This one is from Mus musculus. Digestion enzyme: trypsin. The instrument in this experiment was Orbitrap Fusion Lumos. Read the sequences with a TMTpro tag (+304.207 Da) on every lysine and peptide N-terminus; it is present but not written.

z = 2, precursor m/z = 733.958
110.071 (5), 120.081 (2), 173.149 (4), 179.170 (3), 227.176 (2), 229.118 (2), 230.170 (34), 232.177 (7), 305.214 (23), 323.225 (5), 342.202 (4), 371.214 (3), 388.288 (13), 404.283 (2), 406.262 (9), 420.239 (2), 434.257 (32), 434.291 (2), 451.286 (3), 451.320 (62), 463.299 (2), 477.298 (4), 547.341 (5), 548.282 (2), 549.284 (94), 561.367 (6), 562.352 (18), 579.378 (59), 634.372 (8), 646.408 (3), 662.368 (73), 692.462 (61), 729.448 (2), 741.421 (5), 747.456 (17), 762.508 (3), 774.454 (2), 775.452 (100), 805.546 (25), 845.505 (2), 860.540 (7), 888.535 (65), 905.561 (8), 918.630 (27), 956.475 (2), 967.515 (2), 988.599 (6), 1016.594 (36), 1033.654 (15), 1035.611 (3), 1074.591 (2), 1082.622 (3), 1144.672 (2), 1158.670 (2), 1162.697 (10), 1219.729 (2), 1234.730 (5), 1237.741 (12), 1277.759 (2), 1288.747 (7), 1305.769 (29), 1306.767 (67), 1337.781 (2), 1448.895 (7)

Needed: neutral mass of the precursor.
1465.901 Da, calculated as (m/z − 1.00728) × 2.

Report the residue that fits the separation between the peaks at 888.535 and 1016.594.
The gap is 128.059, which matches glutamine (Q), residue mass 128.059.

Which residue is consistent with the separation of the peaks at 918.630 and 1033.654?
Measured gap 115.024 versus residue mass 115.027: a match to aspartate (D).

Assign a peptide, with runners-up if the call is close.
EDLLLQK
Confidence: strong
Alternatives: EDLLIQK (very weak)

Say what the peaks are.
227.18 [internal LL], 229.12 [internal DL], 305.21 [cleaved tag], 342.20 [internal DLL], 406.26 [a1], 434.26 [b1], 434.29 [y1-NH3], 451.32 [y1], 549.28 [b2], 561.37 [y2-H2O], 562.35 [y2-NH3], 579.38 [y2], 634.37 [a3], 662.37 [b3], 692.46 [y3], 747.46 [a4], 775.45 [b4], 805.55 [y4], 860.54 [a5], 888.54 [b5], 918.63 [y5], 988.60 [a6], 1016.59 [b6], 1033.65 [y6]

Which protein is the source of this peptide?
Sterile alpha motif domain-containing protein 9-like (Samd9l, Q69Z37), residues 1292 to 1298 (other genes whose proteins hold it: 2).

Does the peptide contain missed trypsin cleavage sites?
No, none.

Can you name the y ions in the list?
y1, y2, y3, y4, y5 and y6.

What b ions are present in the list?
b1, b2, b3, b4, b5 and b6.